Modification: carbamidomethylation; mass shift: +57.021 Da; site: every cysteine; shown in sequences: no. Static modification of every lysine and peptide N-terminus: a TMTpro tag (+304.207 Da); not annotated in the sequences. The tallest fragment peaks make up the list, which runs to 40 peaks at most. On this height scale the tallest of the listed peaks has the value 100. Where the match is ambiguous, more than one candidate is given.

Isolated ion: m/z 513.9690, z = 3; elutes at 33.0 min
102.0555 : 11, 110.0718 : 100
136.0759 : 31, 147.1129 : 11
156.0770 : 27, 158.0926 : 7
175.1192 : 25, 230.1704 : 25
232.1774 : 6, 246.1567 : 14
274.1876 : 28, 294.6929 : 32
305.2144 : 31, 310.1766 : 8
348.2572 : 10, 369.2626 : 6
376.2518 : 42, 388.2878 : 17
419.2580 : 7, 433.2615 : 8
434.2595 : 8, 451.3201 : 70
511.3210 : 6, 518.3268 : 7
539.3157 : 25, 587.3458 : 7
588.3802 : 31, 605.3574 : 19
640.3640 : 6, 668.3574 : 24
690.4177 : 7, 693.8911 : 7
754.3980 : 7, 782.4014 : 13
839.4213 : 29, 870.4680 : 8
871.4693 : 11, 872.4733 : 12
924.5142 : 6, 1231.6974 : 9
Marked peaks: y1 (451.32), y2 (588.38), y2++ (294.69), b1 (376.25), b2 (539.32), b3 (668.36), b4 (782.40), b5 (839.42), a1 (348.26), a2 (511.32), a3 (640.36), imm. E (102.06), imm. H (110.07), imm. Y (136.08), intact tag (305.21)
Proposed peptide: AYENGIHK
Probability correct: 90%
PTMs: only the fixed ones
Intensity explained: 61%
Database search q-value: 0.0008
Measured neutral mass: 1538.885 Da

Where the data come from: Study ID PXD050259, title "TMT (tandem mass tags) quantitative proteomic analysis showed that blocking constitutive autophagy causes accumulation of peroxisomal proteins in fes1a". The sample was sourced from Arabidopsis thaliana. Sample conditions: material: seedlings; medium: MS solid medium. enzyme=trypsin. These are HCD spectra acquired on Q Exactive HF.